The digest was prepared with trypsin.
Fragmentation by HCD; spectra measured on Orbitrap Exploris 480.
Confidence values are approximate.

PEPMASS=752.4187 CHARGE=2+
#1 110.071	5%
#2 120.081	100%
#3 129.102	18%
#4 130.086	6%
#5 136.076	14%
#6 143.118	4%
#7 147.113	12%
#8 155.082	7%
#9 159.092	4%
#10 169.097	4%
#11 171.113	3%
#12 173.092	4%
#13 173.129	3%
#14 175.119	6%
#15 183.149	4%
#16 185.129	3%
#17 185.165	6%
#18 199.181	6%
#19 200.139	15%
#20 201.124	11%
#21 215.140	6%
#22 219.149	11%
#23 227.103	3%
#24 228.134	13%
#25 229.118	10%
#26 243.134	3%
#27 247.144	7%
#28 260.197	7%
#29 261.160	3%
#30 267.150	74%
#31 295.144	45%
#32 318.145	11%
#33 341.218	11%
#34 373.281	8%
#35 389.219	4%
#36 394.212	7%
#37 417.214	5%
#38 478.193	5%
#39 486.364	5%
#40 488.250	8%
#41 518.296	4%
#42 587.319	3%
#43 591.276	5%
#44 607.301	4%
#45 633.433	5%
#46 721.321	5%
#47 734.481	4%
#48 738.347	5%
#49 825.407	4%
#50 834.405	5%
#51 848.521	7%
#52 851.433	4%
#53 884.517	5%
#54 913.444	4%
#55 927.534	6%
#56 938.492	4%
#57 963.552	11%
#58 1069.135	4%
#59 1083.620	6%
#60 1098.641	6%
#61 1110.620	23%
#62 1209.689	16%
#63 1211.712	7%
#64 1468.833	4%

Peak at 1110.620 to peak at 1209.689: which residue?
The spacing of 99.069 matches valine (V), whose residue mass is 99.068.

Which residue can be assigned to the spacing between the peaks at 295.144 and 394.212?
The gap amounts to 99.068; the matching residue is valine (V) at residue mass 99.068.

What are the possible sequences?
FFVFDNTFLLLK (prob. 0.99)

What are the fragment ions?
120.081 is imm. F; 267.150 is a2+; 295.144 is b2+; 1110.620 is y9+; 129.102 is y1-H2O+; 1209.689 is y10+; 147.113 is y1+; 219.149 is internal FV-CO; 963.552 is y8+; 373.281 is y3+; 848.521 is y7+; 247.144 is internal FV; 394.212 is b3+; 260.197 is y2+; 130.086 is y1-NH3+; 478.193 is internal FDNT; 486.364 is y4+; 633.433 is y5+; 734.481 is y6+; 261.160 is internal FL

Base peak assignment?
m/z 120.081 = imm. F; the immonium ion of phenylalanine.

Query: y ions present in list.
y1, y2, y3, y4, y5, y6, y7, y8, y9 and y10.

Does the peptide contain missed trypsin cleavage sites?
Count: 0.